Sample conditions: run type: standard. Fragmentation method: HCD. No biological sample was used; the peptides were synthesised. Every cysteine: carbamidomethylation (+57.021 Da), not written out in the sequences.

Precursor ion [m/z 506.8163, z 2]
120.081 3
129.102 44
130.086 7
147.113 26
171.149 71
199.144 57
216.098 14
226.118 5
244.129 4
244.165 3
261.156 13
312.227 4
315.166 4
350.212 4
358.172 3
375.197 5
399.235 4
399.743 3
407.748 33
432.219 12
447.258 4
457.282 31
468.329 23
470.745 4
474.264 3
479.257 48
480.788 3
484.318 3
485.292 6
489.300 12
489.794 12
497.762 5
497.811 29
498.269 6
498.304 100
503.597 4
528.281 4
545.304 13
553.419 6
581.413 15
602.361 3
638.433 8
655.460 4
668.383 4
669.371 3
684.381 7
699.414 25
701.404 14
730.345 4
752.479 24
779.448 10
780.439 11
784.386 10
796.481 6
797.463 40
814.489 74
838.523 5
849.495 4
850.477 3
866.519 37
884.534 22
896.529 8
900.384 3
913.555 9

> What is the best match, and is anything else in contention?
#1 VVLRIGNNK 99%

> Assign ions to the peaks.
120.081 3 unknown
129.102 44 y1-H2O
130.086 7 y1-NH3
147.113 26 y1
171.149 71 a2
199.144 57 b2
216.098 14 unknown
226.118 5 unknown
244.129 4 y2-NH3
244.165 3 unknown
261.156 13 y2
312.227 4 b3
315.166 4 unknown
350.212 4 unknown
358.172 3 y3-NH3
375.197 5 y3
399.235 4 y7-NH3++
399.743 3 unknown
407.748 33 y7++
432.219 12 y4
447.258 4 unknown
457.282 31 y8++
468.329 23 b4
470.745 4 unknown
474.264 3 unknown
479.257 48 unknown
480.788 3 unknown
484.318 3 unknown
485.292 6 unknown
489.300 12 unknown
489.794 12 unknown
497.762 5 unknown
497.811 29 precursor-H2O++
498.269 6 unknown
498.304 100 precursor-NH3++
503.597 4 unknown
528.281 4 y5-NH3
545.304 13 y5
553.419 6 a5
581.413 15 b5
602.361 3 unknown
638.433 8 b6
655.460 4 unknown
668.383 4 unknown
669.371 3 unknown
684.381 7 y6-NH3
699.414 25 unknown
701.404 14 y6
730.345 4 unknown
752.479 24 b7
779.448 10 unknown
780.439 11 unknown
784.386 10 unknown
796.481 6 unknown
797.463 40 y7-NH3
814.489 74 y7
838.523 5 a8
849.495 4 b8-NH3
850.477 3 unknown
866.519 37 b8
884.534 22 unknown
896.529 8 y8-NH3
900.384 3 unknown
913.555 9 y8

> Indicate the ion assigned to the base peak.
m/z 498.304, ion precursor-NH3++, the whole peptide after loss of ammonia.